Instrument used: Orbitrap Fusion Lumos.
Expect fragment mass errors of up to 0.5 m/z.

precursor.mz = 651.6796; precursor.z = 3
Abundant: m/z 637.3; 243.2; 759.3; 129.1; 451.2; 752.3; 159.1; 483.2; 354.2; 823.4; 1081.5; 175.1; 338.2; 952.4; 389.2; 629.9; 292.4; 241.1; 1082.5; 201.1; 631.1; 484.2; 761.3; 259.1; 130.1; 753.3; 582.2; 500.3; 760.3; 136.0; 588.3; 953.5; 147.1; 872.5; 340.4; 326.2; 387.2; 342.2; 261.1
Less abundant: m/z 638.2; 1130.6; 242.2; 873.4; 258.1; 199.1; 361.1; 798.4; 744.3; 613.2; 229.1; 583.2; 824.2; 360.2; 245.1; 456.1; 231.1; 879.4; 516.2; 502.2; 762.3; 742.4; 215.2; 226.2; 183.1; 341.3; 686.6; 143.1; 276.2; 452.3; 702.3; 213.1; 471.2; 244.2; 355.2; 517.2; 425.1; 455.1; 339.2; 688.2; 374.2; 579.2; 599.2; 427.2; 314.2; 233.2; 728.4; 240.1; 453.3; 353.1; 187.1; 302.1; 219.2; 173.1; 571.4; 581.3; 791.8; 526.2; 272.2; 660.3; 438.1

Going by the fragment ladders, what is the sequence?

The precursor appears at m/z 651.6796 with charge 3+; its neutral mass is 1952.017 Da.

y fragments, read from the C-terminus, starting with one water and one proton (19.018):
y1 147.1: +128.1 = K/Q
y2 276.2: +129.1 = E
y3 389.2: +113.0 = L/I
y5 588.3: +199.1 = a gap consistent with A + K/Q
y6 702.3: +114.0 = N
y7 759.3: +57.0 = G
y8 872.5: +113.2 = L/I
y10 1130.6: +258.1 = tentatively E + E
From the last y ion up to MH+: 822.4 = a stretch of undetermined residues

The b series goes from the N-terminus, and its starting value is a proton (1.007):
b2 241.1: +240.1 = a gap consistent with C + H
b3 354.2: +113.1 = L/I
b4 483.2: +129.0 = E
b5 582.2: +99.0 = V
b7 823.4: +241.2 = a gap consistent with K/Q + L/I
b8 952.4: +129.0 = E
b9 1081.5: +129.1 = E

These steps get as far as <gap 240.1>LEV<gap 241.2>EELGN<gap 199.1>LE(K/Q), leaving the gaps open. Mass does not tell L from I, so L stands for either.

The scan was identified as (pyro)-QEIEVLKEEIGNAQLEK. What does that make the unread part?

The gap of 240.1 is (pyro)-QE, calculated 240.075.
The gap of 241.2 is LK, calculated 241.179.
The gap of 199.1 is AQ, calculated 199.096.
Total: 1952.010 Da calculated, 1952.017 Da from the precursor.

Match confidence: 99%
Ion assignments:
m/z 759.3: y7
m/z 129.1: y1-18
m/z 483.2: b4
m/z 354.2: b3
m/z 823.4: b7
m/z 1081.5: b9
m/z 952.4: b8
m/z 389.2: y3
m/z 629.9: y11^2
m/z 241.1: b2
m/z 1082.5: b9 isotope
m/z 582.2: b5
m/z 760.3: y7 isotope
m/z 588.3: y5
m/z 953.5: b8 isotope
m/z 147.1: y1
m/z 872.5: y8
m/z 326.2: a3
m/z 1130.6: y10
m/z 824.2: b7 isotope
m/z 742.4: y7-17
m/z 686.6: y12^2
m/z 276.2: y2
m/z 702.3: y6
m/z 213.1: a2
m/z 355.2: b3 isotope